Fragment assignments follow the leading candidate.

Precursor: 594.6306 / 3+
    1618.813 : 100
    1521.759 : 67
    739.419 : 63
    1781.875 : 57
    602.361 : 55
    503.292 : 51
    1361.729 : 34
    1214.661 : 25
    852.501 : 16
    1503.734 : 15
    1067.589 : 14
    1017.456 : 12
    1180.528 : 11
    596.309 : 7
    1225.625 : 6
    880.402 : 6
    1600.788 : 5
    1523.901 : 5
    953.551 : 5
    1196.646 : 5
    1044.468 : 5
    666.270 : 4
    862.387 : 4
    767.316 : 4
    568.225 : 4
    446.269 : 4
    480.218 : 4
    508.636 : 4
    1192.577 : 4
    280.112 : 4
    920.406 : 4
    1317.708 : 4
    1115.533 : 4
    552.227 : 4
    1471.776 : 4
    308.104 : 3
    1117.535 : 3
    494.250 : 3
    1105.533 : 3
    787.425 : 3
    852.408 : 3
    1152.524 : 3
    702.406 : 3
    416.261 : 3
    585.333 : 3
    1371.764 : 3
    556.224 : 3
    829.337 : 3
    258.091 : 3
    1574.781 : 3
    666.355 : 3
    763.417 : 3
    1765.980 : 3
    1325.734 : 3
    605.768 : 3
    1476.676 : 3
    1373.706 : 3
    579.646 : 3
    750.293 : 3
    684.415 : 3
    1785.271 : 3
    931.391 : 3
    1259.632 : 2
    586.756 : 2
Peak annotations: 446.269 y4+, 503.292 y5+, 602.361 y6+, 739.419 y7+, 852.501 y8+, 953.551 y9+, 1067.589 y10+, 1214.661 y11+, 1361.729 y12+, 1521.759 y13+, 1618.813 y14+, 568.225 b4+, 829.337 b6+, 1180.528 b9+, 585.333 y6-NH3+, 1196.646 y11-H2O+, 1600.788 y14-H2O+, 1476.676 b13-H2O+, 1152.524 a9+, 1781.875 prec+, 258.091 int PC[Carbamidomethyl], 280.112 int C[Carbamidomethyl]F-CO, 308.104 int C[Carbamidomethyl]F, 552.227 int PC[Carbamidomethyl]FF, 666.270 int PC[Carbamidomethyl]FFN, 767.316 int PC[Carbamidomethyl]FFNT
Suggested sequence: YPC[Carbamidomethyl]FFNTLHVGGTIR
Confidence: very high
Mods: carbamidomethylation on C3 | Monoisotopic mass: 1780.8719 Da | Share of listed intensity explained: 79% | Bond coverage: 11 of 14 | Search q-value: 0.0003 | Source protein: Ribonuclease P/MRP protein subunit POP5 (Pop5, Q9DB28)

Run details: This one is from Mus musculus. Proximity-biotinylated lysates (1 mg) digested with LysC/trypsin; biotinylated peptides enriched with anti-biotin antibody beads; C18 Stage tips; nanoElute C18 90 min gradient; timsTOF Pro positive mode PASEF. Experimental condition: treatment: proximity-dependent biotinylation of Lima1 interactors; extract: anti-biotin antibody enrichment of biotinylated peptides. The peptides result from digestion with trypsin. The data come from timsTOF Pro. Charge deconvolution was applied to those fragments whose charge was readable.